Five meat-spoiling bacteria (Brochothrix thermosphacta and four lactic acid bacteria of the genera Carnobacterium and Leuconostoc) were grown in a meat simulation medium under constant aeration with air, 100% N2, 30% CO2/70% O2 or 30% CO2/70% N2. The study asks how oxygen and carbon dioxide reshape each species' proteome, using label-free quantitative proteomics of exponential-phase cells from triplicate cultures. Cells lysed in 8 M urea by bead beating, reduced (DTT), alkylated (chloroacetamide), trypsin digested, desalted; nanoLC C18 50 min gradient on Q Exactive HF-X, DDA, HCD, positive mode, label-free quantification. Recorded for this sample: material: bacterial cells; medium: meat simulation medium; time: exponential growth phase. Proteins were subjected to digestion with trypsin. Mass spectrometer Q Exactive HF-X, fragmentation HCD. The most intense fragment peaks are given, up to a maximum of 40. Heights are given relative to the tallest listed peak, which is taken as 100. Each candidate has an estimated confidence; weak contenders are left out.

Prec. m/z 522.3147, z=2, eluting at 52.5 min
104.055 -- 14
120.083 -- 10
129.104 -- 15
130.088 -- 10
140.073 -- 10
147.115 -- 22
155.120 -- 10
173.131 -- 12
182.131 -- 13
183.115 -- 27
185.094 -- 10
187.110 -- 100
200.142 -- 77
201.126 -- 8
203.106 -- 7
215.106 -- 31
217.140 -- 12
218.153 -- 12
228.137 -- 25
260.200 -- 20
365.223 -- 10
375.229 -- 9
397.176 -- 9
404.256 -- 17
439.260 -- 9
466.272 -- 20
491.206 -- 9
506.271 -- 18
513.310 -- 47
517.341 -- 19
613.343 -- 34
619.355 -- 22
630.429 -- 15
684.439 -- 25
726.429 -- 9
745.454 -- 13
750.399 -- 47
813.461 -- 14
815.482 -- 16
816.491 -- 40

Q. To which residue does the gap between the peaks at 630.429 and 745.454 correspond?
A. A difference of 115.025 is observed; it matches aspartate (D), residue mass 115.027.

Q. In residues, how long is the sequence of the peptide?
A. A total of 10 residues.

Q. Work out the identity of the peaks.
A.
* 147.12 = y1 +K
* 260.20 = y2 +L
* 404.26 = y4 +SG
* 517.34 = y5 +L
* 630.43 = y6 +I
* 745.45 = y7 +D
* 816.49 = y8 +A
* 228.14 = b2 +QV
* 129.10 = y1-H2O
* 130.09 = y1-NH3
* 397.18 = b4-NH3
* 200.14 = a2
* 513.31 = precursor-H2O²⁺

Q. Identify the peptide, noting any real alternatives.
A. QVADILSGLK, 99%

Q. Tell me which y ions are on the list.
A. y1, y2, y4, y5, y6, y7 and y8.